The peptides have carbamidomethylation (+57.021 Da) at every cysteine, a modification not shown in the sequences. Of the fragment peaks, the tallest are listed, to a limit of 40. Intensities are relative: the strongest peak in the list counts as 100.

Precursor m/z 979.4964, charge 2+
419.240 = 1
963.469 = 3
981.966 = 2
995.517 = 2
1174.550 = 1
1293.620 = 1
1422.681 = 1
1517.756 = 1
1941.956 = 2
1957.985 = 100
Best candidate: YVRPGGGFEPNFTLFEK, 90%
Calculated monoisotopic mass: 1956.9734 Da; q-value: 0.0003; Protein match: Glutathione peroxidase 1 (Gpx1, P11352); Location: 96-112; Protein's organism: Mus musculus; Measured neutral mass: 1956.978 Da; Order taken from the database: Y1-R3, P4-E9, P10-N11, F12-T13, L14-K17
Matched peaks:
* 995.517 = y8
* 419.240 = b3
* 963.469 = b9
* 1174.550 = b11
* 1422.681 = b13
* 1517.756 = b14-H2O
* 1957.985 = precursor

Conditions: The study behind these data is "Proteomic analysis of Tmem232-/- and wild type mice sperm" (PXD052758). The sample was sourced from Mus musculus. Sperm lysed in 8 M urea with protease inhibitors, sonicated, BCA-quantified, trypsin-digested, TMT-labelled; UPLC coupled to timsTOF Pro; MaxQuant search against UniProt mouse. Enzymatic digestion was performed using trypsin. The data come from timsTOF Pro. Peaks come from MaxQuant's processed lists, in which most multiply charged fragments are given as 1+.